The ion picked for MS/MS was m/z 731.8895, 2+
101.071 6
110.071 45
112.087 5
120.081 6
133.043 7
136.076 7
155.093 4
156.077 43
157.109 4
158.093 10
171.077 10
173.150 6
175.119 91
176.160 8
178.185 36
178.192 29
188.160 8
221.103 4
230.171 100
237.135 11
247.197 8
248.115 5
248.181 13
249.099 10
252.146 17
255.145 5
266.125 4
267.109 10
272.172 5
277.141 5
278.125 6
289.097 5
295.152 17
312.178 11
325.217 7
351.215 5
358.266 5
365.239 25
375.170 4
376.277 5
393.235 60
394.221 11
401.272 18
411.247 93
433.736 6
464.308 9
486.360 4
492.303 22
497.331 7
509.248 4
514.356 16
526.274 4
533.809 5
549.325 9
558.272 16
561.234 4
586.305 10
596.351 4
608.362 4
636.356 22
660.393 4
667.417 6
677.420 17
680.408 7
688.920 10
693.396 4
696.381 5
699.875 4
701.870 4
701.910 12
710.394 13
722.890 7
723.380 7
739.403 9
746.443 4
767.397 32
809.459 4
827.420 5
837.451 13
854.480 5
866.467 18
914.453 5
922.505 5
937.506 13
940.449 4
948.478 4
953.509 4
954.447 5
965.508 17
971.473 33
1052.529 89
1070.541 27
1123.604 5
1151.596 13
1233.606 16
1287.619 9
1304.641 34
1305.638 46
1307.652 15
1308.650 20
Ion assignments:
immonium H	110.071
immonium R-NH3	112.087
immonium Y	136.076
y1-H2O	157.109
y1-NH3	158.093
y1	175.119
intact tag	230.171
int VH	237.135
y2-NH3	295.152
y2	312.178
a1	365.239
int VGSM	375.170
b1	393.235
y3-NH3	394.221
y3	411.247
a2	464.308
b2	492.303
y4-NH3	509.248
y4	526.274
b3	549.325
a4	608.362
b4	636.356
y6	696.381
parent-H2O²⁺	722.890
parent-NH3²⁺	723.380
a5	739.403
b5	767.397
y7	827.420
b6	866.467
y8	914.453
b7	937.506
y9-NH3	954.447
y9	971.473
b8	1052.529
y10	1070.541
a9	1123.604
b9	1151.596
Assignment: (+229.16)-YVGSMVADVHR, 0.99
PTMs: a TMT 6/10/11-plex tag on the N-terminus; Chemical formula: C61[13C]4H104N17[15N]O18S; Precursor error: +3.0 ppm; Bonds covered: 10 of 10; Observed mass: 1461.764 Da

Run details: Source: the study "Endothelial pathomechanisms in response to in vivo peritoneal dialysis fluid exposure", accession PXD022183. Taxon: Homo sapiens. Digestion enzyme: trypsin. The spectra come from Q Exactive, and fragmentation was by HCD.